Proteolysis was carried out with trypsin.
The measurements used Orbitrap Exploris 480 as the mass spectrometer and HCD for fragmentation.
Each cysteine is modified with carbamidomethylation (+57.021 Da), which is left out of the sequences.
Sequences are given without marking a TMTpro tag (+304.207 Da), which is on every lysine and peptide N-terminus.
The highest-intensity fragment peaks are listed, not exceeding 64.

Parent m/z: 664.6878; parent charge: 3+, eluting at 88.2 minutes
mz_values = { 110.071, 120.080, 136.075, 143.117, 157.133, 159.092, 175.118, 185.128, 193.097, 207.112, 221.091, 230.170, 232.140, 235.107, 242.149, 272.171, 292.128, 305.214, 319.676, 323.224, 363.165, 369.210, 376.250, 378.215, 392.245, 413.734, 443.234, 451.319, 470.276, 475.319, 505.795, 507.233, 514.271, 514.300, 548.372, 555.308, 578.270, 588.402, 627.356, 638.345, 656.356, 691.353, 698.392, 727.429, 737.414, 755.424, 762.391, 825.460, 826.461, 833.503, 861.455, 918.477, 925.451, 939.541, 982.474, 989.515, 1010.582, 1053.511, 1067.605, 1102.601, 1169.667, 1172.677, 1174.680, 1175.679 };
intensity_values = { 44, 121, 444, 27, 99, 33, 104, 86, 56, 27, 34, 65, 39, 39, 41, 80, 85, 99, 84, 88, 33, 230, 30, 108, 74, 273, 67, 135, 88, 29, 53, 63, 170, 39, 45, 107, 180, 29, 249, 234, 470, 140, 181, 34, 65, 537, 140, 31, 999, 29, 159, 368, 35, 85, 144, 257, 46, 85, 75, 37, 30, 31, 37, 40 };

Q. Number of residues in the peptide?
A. Residue count: 16.

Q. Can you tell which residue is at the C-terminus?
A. R, that is, arginine.

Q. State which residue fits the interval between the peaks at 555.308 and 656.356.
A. The gap equals 101.048 and corresponds to threonine (T), which has a residue mass of 101.048.

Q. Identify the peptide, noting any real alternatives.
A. {"SYTVAIAGYALAQM[Oxidation]GR": "very high"}

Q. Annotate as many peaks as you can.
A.
immonium Y	136.075
int AI-CO	157.133
y1	175.118
int AI	185.128
int GY-CO	193.097
int YA-CO	207.112
int GY	221.091
y2	232.140
int YA	235.107
int IAG	242.149
int AGY	292.128
tag ion	305.214
int AGYA	363.165
b1	392.245
y4-CH4SO	443.234
y4	507.233
y5-CH4SO	514.271
b2	555.308
y5	578.270
y6-CH4SO	627.356
b3-H2O	638.345
b3	656.356
y6	691.353
y7-CH4SO	698.392
a4	727.429
b4-H2O	737.414
b4	755.424
y7	762.391
b5	826.461
y8-CH4SO	861.455
y9-CH4SO	918.477
y8	925.451
b6	939.541
y9	982.474
y10-CH4SO	989.515
b7	1010.582
y10	1053.511
b8	1067.605
y11-CH4SO	1102.601